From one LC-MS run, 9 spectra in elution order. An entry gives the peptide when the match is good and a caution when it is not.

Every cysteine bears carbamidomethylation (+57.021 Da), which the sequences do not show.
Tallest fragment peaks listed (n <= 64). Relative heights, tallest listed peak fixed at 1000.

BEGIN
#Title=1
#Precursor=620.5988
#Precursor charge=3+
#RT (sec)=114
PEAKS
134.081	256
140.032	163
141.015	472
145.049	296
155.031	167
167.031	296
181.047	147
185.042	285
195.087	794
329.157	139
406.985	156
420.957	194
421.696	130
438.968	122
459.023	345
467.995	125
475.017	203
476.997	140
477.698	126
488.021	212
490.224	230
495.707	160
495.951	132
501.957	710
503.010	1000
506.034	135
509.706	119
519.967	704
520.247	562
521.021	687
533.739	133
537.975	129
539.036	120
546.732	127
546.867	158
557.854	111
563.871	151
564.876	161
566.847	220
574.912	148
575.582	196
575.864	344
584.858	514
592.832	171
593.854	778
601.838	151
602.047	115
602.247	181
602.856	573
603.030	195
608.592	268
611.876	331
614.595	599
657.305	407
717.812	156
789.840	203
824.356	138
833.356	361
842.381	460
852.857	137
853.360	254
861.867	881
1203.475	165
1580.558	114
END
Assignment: HGSGSGHSSSHGQHGSGSGR (highly likely, 90%)
Chemical formula: C70H106N32O29
Explained intensity: 34%
Backbone bonds with an ion: 9 of 19
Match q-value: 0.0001
Protein's organism: Homo sapiens
Stretches of unproven order: G4-S5, G6-S9, G12-Q13, G15-R20
What each peak is: 195.087 b2 | 329.157 y7^2 | 421.696 y9^2 | 490.224 y10^2 | 509.706 b11^2 | 520.247 y6 | 533.739 y11^2 | 574.912 y19^3 | 602.247 b13^2 | 614.595 precursor-18^3 | 657.305 y7 | 717.812 y15^2 | 789.840 y17^2 | 824.356 y18-18^2 | 833.356 y18^2 | 842.381 y9 | 852.857 y19-18^2 | 853.360 y19-17^2 | 861.867 y19^2 | 1203.475 b13

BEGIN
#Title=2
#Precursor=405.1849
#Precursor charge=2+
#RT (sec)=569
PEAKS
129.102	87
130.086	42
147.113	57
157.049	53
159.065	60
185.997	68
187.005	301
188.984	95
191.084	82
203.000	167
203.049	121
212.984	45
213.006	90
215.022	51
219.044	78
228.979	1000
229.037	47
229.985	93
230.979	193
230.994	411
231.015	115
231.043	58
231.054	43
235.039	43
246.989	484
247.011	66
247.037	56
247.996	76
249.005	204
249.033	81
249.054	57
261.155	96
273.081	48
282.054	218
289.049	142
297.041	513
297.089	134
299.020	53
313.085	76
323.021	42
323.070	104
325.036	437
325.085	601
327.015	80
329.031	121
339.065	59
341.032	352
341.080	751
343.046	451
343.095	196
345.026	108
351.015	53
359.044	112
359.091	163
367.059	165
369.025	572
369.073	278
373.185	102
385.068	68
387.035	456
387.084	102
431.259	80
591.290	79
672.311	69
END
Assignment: M[Oxidation]ACGLGGK (highly likely, 90%)
Chemical formula: C31H56N10O11S2
Explained intensity: 6%
Backbone bonds with an ion: 4 of 7
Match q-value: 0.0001
Protein's organism: Homo sapiens
Stretches of unproven order: M1-A2, G4-L5
What each peak is: 129.102 y1-18 | 130.086 y1-17 | 147.113 y1 | 191.084 a2 | 261.155 y3 | 373.185 precursor-64^2 | 431.259 y5 | 591.290 y6

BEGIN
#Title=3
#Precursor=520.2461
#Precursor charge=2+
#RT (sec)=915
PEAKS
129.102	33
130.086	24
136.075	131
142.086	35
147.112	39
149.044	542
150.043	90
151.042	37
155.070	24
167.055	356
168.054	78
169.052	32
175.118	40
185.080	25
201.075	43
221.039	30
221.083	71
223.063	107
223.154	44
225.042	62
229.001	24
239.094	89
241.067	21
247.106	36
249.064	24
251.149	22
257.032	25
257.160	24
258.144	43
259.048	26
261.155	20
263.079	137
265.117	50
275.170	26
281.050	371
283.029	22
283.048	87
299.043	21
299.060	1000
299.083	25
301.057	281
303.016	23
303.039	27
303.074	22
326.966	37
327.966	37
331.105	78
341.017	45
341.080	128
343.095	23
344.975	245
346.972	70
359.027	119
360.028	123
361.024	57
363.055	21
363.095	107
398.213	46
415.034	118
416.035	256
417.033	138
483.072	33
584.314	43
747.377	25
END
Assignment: EYYSVHNK (highly likely, 90%)
Chemical formula: C47H66N12O15
Explained intensity: 7%
Backbone bonds with an ion: 5 of 7
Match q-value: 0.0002
Protein's organism: Homo sapiens
Stretches of unproven order: E1-Y2, S4-V5
What each peak is: 129.102 y1-18 | 130.086 y1-17 | 136.075 imm(Y) | 147.112 y1 | 261.155 y2 | 265.117 a2 | 398.213 y3 | 584.314 y5 | 747.377 y6

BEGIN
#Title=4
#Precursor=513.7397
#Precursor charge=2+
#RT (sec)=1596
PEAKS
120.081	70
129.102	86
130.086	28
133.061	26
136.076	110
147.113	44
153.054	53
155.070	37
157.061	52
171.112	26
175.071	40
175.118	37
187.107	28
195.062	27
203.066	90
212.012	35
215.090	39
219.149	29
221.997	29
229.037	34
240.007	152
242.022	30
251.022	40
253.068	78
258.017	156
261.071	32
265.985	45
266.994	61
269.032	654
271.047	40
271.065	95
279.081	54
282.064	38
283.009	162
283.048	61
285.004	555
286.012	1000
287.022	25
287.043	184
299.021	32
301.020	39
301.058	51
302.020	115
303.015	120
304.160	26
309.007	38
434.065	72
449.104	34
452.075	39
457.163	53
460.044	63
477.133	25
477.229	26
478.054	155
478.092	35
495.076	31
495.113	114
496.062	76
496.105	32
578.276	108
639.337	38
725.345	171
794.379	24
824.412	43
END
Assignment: SDVFTNSEK (highly likely, 90%)
Chemical formula: C43H67N11O18
Explained intensity: 12%
Backbone bonds with an ion: 5 of 8
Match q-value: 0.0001
Protein's organism: Homo sapiens
Stretches of unproven order: S1-D2, N6-E8
What each peak is: 120.081 imm(F) | 129.102 y1-18 | 130.086 y1-17 | 147.113 y1 | 175.071 a2 | 203.066 b2 | 477.229 y4 | 578.276 y5 | 725.345 y6 | 824.412 y7

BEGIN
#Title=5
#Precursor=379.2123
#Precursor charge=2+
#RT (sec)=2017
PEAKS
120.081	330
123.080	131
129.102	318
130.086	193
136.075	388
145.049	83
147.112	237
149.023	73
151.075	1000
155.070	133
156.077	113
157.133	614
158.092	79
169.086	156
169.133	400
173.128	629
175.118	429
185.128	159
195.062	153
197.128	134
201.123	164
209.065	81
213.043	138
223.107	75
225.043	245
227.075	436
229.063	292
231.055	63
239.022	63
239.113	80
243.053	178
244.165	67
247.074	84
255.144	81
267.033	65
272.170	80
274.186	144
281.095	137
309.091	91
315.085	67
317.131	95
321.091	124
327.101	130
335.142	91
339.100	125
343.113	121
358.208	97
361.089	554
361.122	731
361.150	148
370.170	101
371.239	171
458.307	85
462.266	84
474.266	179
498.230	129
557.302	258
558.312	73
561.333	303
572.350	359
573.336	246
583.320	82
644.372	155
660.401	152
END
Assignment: SLADVPR (highly likely, 90%)
Chemical formula: C32H56N10O11
Explained intensity: 15%
Backbone bonds with an ion: 4 of 6
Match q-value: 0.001
Protein's organism: Homo sapiens
Stretches of unproven order: S1-L2, A3-D4
What each peak is: 158.092 y1-17 | 173.128 a2 | 175.118 y1 | 201.123 b2 | 244.165 a3 | 255.144 y2-17 | 272.170 y2 | 371.239 y3 | 557.302 y5

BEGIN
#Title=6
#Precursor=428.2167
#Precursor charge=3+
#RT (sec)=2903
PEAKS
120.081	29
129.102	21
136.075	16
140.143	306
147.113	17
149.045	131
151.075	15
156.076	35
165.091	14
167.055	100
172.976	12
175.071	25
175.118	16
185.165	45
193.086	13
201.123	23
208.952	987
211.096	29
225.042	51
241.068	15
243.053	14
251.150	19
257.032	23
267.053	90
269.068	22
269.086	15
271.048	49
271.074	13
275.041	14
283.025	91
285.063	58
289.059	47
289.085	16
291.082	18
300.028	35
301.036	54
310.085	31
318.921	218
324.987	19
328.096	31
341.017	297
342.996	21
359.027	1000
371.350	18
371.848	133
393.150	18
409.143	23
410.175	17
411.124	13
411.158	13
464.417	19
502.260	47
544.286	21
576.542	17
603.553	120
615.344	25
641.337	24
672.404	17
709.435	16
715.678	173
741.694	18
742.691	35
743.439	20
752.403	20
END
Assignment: DSNTLHLPTER (highly likely, 90%)
Chemical formula: C53H87N17O20
Explained intensity: 3%
Backbone bonds with an ion: 4 of 10
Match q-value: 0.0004
Protein's organism: Homo sapiens
Stretches of unproven order: D1-L5, P8-E10
What each peak is: 175.071 a2 | 175.118 y1 | 502.260 y4 | 615.344 y5 | 752.403 y6

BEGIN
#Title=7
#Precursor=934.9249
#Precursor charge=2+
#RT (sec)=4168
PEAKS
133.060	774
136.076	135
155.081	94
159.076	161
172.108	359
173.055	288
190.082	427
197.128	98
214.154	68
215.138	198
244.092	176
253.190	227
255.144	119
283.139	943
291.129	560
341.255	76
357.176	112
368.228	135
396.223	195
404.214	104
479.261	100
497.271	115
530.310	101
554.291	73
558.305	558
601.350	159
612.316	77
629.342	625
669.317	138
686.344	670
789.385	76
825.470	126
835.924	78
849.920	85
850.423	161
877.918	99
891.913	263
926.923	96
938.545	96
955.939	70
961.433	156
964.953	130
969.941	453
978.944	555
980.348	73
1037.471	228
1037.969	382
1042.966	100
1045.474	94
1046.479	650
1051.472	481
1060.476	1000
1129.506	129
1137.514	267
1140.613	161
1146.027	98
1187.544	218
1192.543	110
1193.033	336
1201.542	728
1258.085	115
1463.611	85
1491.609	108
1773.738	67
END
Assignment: NELMQSLNQDSNSNFK (about even, 60%); or anything else (about even, 40%)
What each peak is: 244.092 b2 | 357.176 b3 | 877.918 y15^2

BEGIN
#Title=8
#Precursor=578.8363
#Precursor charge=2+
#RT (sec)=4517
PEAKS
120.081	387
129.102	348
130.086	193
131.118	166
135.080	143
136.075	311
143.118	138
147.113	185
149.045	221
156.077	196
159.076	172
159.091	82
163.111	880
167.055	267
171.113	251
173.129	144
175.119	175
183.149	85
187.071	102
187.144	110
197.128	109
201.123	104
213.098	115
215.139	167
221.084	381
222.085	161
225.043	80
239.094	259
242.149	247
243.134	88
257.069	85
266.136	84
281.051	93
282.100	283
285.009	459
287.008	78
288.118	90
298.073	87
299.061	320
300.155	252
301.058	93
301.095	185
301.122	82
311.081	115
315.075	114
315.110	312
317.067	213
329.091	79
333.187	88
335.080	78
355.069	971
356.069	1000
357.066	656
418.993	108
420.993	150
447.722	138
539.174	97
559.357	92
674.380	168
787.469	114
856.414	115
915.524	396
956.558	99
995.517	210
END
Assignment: LQQLDILGTR (highly likely, 90%)
Chemical formula: C50H89N15O16
Explained intensity: 9%
Backbone bonds with an ion: 6 of 9
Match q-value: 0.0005
Protein's organism: Homo sapiens
Stretches of unproven order: L1-Q2, G8-T9
What each peak is: 175.119 y1 | 242.149 b2 | 333.187 y3 | 559.357 y5 | 674.380 y6 | 787.469 y7 | 915.524 y8

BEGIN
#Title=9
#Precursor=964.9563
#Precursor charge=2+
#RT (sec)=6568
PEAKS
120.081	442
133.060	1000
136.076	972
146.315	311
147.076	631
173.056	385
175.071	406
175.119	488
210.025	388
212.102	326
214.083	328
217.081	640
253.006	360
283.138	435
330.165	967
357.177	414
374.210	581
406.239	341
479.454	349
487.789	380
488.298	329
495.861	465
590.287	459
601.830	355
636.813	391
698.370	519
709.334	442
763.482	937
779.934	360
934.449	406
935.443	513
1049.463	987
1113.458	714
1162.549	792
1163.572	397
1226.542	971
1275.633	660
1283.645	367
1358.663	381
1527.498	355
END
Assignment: SELLM[Oxidation]IIQM[Oxidation]ETQSSMR (highly likely, 90%)
Chemical formula: C78H137N21O29S3
Explained intensity: 37%
Backbone bonds with an ion: 7 of 15
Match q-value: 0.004
Protein's organism: Homo sapiens
Stretches of unproven order: S1-E2, L4-M5, Q8-E10, T11-M15
What each peak is: 175.119 y1 | 217.081 b2 | 330.165 b3 | 374.210 internal-LLM[Oxidation] | 590.287 b5 | 709.334 y6 | 1049.463 y9-64 | 1113.458 y9 | 1162.549 y10-64 | 1226.542 y10 | 1275.633 y11-64

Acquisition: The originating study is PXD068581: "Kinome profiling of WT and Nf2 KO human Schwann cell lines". The sample was prepared from Homo sapiens. Conditions of this sample: strain: hTERT ipn02.3 2lambda Schwann cell line; material: cultured Schwann cells; genotype: NF2 knockout; clone: NF2 knockout clone 3; medium: DMEM with 10% fetal bovine serum; extract: multiplexed kinase inhibitor bead (MIB) enrichment. Proteolysis was carried out with trypsin. The mass spectrometer used was Q Exactive HF, with HCD as the fragmentation method.